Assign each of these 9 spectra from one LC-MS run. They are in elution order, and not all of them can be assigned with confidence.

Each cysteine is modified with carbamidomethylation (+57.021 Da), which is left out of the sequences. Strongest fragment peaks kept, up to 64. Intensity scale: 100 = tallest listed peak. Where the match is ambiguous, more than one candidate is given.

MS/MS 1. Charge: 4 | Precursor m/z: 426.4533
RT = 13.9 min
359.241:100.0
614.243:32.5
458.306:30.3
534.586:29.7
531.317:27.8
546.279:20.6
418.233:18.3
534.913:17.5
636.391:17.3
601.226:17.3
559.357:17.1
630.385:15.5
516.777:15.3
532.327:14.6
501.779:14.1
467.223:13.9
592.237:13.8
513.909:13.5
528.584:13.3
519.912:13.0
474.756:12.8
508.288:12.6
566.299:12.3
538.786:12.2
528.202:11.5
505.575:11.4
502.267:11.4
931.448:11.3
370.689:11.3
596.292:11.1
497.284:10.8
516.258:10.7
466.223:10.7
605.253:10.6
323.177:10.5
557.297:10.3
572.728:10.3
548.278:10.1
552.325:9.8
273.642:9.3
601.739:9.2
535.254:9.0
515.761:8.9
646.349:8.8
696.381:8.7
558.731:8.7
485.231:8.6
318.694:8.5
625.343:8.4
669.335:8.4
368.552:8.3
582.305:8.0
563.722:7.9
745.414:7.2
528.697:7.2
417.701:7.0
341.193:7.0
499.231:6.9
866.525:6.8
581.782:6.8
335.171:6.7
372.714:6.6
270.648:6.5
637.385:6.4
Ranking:
1. TSDKAGDGTTTATVLAR + a calcium ion in place of two protons (+37.947 Da) (site open) (40%)
Assignments: 359.241 (y3), 458.306 (y4), 485.231 (b5-H2O), 505.575 (y15+++), 528.202 (b11-H2O++), 528.697 (b11-NH3++), 534.586 (y16+++), 559.357 (y5), 563.722 (b12-H2O++), 572.728 (b12++), 614.243 (b13-H2O++), 630.385 (y6)

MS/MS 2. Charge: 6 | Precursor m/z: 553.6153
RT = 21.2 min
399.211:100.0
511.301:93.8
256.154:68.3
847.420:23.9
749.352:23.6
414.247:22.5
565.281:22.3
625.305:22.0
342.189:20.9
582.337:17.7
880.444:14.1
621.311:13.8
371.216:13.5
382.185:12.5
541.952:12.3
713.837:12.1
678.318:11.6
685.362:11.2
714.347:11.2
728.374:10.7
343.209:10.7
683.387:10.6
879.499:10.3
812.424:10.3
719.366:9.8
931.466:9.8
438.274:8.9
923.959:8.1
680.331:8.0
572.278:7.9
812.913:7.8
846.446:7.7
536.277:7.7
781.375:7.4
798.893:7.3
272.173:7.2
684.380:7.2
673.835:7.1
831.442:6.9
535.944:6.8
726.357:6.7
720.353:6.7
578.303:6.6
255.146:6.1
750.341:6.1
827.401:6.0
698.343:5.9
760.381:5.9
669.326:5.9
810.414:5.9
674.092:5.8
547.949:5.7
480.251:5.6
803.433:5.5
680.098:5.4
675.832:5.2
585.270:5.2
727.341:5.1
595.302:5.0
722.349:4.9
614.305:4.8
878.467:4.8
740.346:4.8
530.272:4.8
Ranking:
1. RGQGPETTIVHHAAPAPVAASVGVEYTAPAAPR, carrying a potassium ion in place of a proton (+37.956 Da) at an undetermined site (90%)
Assignments: 255.146 (y2-NH3), 256.154 (y5++), 272.173 (y2), 342.189 (b3), 343.209 (y3), 371.216 (a4), 382.185 (b4-NH3), 399.211 (b4), 414.247 (y4), 511.301 (y5), 541.952 (b16+++), 582.337 (y6), 585.270 (y11++), 625.305 (b6), 669.326 (y13-H2O++), 678.318 (y13++), 683.387 (y7), 713.837 (y14++), 719.366 (b14-H2O++), 726.357 (b7), 728.374 (b14++), 740.346 (y15-H2O++), 749.352 (y15++), 798.893 (y16++), 812.424 (b16++), 827.401 (b8), 846.446 (y8), 847.420 (y17++), 931.466 (y19++)

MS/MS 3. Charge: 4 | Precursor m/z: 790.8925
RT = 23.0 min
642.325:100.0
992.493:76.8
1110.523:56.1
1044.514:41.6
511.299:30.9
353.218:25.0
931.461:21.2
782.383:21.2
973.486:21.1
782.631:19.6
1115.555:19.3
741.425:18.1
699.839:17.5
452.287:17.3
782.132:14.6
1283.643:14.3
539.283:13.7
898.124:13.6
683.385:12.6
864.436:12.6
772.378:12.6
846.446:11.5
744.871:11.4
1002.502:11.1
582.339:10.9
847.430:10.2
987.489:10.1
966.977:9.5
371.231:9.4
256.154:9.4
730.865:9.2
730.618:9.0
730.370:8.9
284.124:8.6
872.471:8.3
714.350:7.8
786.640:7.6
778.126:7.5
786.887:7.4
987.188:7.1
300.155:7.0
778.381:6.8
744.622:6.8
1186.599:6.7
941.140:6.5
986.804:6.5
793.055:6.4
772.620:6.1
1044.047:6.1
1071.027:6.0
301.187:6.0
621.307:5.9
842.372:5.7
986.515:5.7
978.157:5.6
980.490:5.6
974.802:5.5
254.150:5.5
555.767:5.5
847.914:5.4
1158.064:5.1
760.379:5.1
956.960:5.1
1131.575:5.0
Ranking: not identified

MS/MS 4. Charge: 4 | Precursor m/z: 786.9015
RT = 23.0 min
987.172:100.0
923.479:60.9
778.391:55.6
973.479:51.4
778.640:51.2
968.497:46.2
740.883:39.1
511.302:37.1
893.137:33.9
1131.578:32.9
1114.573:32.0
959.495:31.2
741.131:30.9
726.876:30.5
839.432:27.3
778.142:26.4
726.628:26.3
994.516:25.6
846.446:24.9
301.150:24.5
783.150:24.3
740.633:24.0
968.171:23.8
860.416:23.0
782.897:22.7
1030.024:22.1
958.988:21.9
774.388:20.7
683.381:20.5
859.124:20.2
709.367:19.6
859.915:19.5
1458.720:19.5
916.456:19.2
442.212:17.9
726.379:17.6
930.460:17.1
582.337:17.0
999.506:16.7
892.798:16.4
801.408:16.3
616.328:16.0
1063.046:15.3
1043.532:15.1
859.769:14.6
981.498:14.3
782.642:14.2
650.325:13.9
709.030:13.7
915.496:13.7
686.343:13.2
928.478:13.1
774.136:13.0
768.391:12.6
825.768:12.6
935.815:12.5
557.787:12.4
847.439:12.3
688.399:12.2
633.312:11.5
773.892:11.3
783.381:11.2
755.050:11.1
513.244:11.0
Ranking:
1. GQGPETTIVHHAAPAPVAASVGVEYTAPAAPR plus a sodium ion in place of a proton (+21.982 Da), site not determined (90%)
Assignments: 511.302 (y5), 582.337 (y6), 650.325 (b13++), 683.381 (y7), 709.030 (y22+++), 709.367 (y22+++ isotope), 726.379 (y29++++), 726.628 (y29++++ isotope), 726.876 (y29++++ 2nd isotope), 740.633 (y30++++), 740.883 (y30++++ isotope), 741.131 (y30++++ 2nd isotope), 773.892 (b16-H2O++), 774.388 (b16-NH3++), 782.642 (precursor-NH3++++), 782.897 (b16++), 839.432 (y17++), 846.446 (y8), 859.124 (y26+++), 892.798 (y27+++), 893.137 (y27+++ isotope), 923.479 (y19++), 935.815 (y28+++), 958.988 (y20++), 959.495 (y20++ isotope), 968.171 (y29+++), 968.497 (y29+++ isotope), 987.172 (y30+++), 994.516 (y21++), 1063.046 (y22++), 1131.578 (y23++)

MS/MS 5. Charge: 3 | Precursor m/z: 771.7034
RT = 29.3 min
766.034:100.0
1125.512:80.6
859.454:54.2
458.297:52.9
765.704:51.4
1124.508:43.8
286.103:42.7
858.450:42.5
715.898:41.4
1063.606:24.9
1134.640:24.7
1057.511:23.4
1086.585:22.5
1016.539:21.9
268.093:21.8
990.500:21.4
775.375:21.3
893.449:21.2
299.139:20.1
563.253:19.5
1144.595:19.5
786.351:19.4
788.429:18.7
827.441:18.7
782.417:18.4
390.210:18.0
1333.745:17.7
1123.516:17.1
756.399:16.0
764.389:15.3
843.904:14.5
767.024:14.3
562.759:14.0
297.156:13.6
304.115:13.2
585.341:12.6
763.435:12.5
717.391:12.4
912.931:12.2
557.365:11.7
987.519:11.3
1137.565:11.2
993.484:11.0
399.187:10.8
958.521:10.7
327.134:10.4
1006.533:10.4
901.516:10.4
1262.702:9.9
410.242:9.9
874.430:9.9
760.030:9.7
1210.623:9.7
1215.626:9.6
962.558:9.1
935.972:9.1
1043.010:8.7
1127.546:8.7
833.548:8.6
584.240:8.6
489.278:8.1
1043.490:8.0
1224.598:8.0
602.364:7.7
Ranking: no peptide assigned

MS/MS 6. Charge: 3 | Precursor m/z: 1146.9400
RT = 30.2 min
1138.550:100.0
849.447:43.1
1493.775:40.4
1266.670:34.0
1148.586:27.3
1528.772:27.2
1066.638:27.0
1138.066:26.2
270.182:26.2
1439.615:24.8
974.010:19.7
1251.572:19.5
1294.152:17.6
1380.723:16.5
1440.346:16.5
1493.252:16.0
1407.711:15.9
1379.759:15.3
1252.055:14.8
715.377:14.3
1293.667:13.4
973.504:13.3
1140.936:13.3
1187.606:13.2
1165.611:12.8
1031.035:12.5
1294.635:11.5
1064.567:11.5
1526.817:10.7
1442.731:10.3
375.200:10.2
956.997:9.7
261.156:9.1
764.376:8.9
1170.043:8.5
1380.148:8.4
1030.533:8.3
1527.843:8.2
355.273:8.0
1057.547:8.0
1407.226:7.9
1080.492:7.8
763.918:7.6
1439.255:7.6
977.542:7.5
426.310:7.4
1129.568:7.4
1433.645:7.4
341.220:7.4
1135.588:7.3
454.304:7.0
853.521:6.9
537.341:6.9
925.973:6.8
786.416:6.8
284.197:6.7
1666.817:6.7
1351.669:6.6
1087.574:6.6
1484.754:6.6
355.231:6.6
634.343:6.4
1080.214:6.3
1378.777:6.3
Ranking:
1. VGLLATANIGRPNTN[+0.9840]GSQFFITTSKPTYLNNK (95%)
Modified residues: deamidation on N15
Calculated monoisotopic mass: 3437.7943 Da
Share of listed intensity explained: 60%
Residues whose order the peaks leave open: V1-L3, N8-I9, G10-R11, N13-T14, G16-F19, P26-L29, N31-K32
Assignments: 261.156 (y2), 270.182 (b3), 284.197 (int GLL), 355.231 (int GLLA), 375.200 (y3), 426.310 (a5), 454.304 (b5), 537.341 (b6-H2O), 763.918 (y13++), 849.447 (y7), 853.521 (b9), 956.997 (b19++), 973.504 (y17++), 974.010 (y17++ isotope), 977.542 (y8), 1030.533 (b20++), 1031.035 (y18++), 1064.567 (y9), 1066.638 (b11), 1129.568 (y20-H2O++), 1138.550 (y20++), 1140.936 (precursor-H2O+++), 1148.586 (y10-NH3), 1165.611 (y10), 1266.670 (y11), 1293.667 (y23++), 1378.777 (b14), 1379.759 (y12), 1407.226 (y25++), 1442.731 (y26++), 1484.754 (y27-NH3++), 1493.252 (y27++), 1526.817 (y13), 1528.772 (y28++)

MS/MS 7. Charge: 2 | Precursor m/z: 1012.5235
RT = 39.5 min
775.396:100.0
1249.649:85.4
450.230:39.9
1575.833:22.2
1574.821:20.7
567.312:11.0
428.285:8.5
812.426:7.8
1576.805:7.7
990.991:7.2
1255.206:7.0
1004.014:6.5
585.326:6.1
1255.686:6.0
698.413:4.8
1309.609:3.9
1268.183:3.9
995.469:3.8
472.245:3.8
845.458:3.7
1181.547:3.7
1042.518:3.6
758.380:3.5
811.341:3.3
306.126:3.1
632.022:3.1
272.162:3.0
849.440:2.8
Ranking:
1. SIAELAIFPAVDPLDSTSR, carrying a sodium ion in place of a proton (+21.982 Da) at an undetermined site (40%)
Assignments: 272.162 (b3), 450.230 (y4), 567.312 (b6-H2O), 585.326 (b6), 698.413 (b7), 758.380 (y7-NH3), 775.396 (y7), 812.426 (y15++), 1004.014 (precursor-NH3++), 1249.649 (b12), 1309.609 (y12-NH3), 1574.821 (b15), 1575.833 (b15 isotope)

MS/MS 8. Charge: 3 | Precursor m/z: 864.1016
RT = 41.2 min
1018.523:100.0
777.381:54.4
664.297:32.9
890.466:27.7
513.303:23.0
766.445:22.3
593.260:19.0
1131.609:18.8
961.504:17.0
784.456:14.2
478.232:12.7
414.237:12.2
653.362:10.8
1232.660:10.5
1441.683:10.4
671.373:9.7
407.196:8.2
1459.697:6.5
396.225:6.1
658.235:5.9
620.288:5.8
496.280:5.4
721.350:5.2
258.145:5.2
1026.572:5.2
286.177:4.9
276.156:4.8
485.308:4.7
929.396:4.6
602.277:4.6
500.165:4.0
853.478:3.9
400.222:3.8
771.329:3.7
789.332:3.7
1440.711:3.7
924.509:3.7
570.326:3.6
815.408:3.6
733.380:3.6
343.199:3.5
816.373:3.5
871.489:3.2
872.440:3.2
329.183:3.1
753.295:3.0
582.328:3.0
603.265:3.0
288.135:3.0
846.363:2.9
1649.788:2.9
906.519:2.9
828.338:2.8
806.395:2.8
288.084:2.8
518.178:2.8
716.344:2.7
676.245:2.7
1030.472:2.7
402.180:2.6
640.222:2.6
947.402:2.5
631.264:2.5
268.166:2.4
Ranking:
1. AITQVGTISAN[+0.9840]GDETIGAIIADAMEK (90%)
Modified residues: deamidation on N11
Calculated monoisotopic mass: 2589.2844 Da
Share of listed intensity explained: 81%
Residues whose order the peaks leave open: A1-T3, A10-E14, E25-K26
Assignments: 258.145 (y2-H2O), 268.166 (b3-H2O), 276.156 (y2), 286.177 (b3), 288.084 (int N[+0.9840]GD), 329.183 (int TQV), 343.199 (int ITQ), 396.225 (b4-H2O), 407.196 (y3), 414.237 (b4), 478.232 (y4), 485.308 (a5), 496.280 (b5-NH3), 513.303 (b5), 570.326 (b6), 593.260 (y5), 653.362 (b7-H2O), 664.297 (y6), 671.373 (b7), 766.445 (b8-H2O), 777.381 (y7), 784.456 (b8), 816.373 (y16-NH3++), 853.478 (b9-H2O), 871.489 (b9), 890.466 (y8), 924.509 (b10-H2O), 961.504 (y9), 1018.523 (y10), 1131.609 (y11), 1232.660 (y12), 1441.683 (b15-H2O), 1459.697 (b15)

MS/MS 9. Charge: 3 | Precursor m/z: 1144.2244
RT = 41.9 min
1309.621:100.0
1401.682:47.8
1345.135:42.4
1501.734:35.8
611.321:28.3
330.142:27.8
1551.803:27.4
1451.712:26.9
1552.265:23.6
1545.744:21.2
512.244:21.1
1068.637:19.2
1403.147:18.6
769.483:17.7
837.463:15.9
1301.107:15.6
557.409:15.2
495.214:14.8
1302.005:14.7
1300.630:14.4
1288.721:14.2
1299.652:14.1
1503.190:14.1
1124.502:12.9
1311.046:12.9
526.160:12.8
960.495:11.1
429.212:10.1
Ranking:
1. NSQVTVLAPTGTIGFMMDCDTTGIEPDIALIK and a sodium ion in place of a proton (+21.982 Da), position not fixed by the fragments (40%)
Assignments: 330.142 (b3), 429.212 (b4), 512.244 (b5-H2O), 557.409 (y5), 611.321 (b6-H2O), 769.483 (y7), 1068.637 (y10), 1301.107 (y24-NH3++), 1309.621 (y24++), 1345.135 (y25++), 1401.682 (y26++), 1501.734 (y28++)

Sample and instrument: Species: Myxococcus xanthus DK 1622. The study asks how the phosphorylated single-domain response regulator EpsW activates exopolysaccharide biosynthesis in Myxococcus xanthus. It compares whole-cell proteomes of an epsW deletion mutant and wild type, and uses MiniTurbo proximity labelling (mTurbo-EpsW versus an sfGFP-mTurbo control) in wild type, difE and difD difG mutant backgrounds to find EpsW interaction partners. Sample details: strain: DK1622 background; material: cells. The proteins were cleaved with trypsin. Fragment spectra were generated by HCD and measured on Orbitrap Exploris 480.